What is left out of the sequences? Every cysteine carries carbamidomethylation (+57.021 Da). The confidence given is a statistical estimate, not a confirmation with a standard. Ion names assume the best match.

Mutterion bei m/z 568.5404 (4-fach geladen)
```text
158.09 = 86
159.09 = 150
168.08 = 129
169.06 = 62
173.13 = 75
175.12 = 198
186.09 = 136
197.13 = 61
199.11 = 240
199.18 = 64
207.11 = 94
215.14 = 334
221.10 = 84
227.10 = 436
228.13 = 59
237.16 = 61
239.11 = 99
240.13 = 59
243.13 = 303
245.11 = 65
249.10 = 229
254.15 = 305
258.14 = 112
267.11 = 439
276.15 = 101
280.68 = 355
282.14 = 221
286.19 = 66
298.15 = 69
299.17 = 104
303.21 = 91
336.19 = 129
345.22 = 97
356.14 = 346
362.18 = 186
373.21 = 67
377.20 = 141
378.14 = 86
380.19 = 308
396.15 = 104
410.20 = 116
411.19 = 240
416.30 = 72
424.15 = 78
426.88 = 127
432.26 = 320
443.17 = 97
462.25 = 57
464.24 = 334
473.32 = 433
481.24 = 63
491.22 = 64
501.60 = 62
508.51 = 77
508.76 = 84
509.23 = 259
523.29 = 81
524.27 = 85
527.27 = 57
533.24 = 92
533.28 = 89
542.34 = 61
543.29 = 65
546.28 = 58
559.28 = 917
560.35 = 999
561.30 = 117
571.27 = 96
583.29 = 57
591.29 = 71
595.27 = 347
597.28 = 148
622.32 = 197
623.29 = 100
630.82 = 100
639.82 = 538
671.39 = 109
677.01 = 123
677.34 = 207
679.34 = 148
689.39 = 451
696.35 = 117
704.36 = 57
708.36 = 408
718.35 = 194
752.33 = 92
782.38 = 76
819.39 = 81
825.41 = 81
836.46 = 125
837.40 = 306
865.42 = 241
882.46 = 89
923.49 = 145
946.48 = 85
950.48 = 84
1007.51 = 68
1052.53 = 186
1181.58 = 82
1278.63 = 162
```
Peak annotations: 303.21 -> y2; 416.30 -> y3; 473.32 -> y4; 237.16 -> y4 2+; 560.35 -> y5; 280.68 -> y5 2+; 689.39 -> y6; 836.46 -> y7; 923.49 -> y8; 462.25 -> y8 2+; 1052.53 -> y9; 1181.58 -> y10; 591.29 -> y10 2+; 1278.63 -> y11; 639.82 -> y11 2+; 426.88 -> y11 3+; 825.41 -> y14 2+; 946.48 -> y16 2+; 677.01 -> y17 3+; 243.13 -> b2; 380.19 -> b3; 509.23 -> b4; 622.32 -> b5; 679.34 -> b6; 865.42 -> b7; 718.35 -> b12 2+; 571.27 -> b14 3+; 286.19 -> y2-NH3; 542.34 -> y5-H2O; 671.39 -> y6-H2O; 336.19 -> y6-H2O 2+; 630.82 -> y11-H2O 2+; 362.18 -> b3-H2O; 491.22 -> b4-H2O; 215.14 -> a2; 481.24 -> a4; 199.11 -> internal PE-CO; 227.10 -> internal PE; 239.11 -> internal EH-CO; 240.13 -> internal SGI-H2O; 249.10 -> internal EH-H2O; 258.14 -> internal SGI; 267.11 -> internal EH; 356.14 -> internal PEE; 378.14 -> internal EHE-H2O; 396.15 -> internal EHE; 443.17 -> internal PEES; 159.09 -> immonium W; 677.34 -> y17 3+ isotope
Ranking:
#1 IEHELGWKPEESFESGIRK - 99%
Modified residues: none; Molecular formula: C102H155N27O32; Calculated mass: 2270.1331 Da; Precursor error: -0.3 ppm; Matched intensity: 58%; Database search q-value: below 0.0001; Protein match: dTDP-glucose 4,6-dehydratase (rmlB, B6EPD7); Position in protein: 307-325; Organism: Aliivibrio salmonicida; Residues the ladder does not order: I1-E2, R18-K19

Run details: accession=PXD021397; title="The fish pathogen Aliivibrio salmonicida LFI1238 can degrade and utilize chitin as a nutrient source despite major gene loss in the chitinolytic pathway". This sample is of Aliivibrio salmonicida LFI1238 origin. Sample details: strain: LFI1238; medium: minimal medium with 1% beta-chitin as sole carbon source; time: mid-exponential phase. The digesting enzyme was trypsin. Measured on Q Exactive (HCD).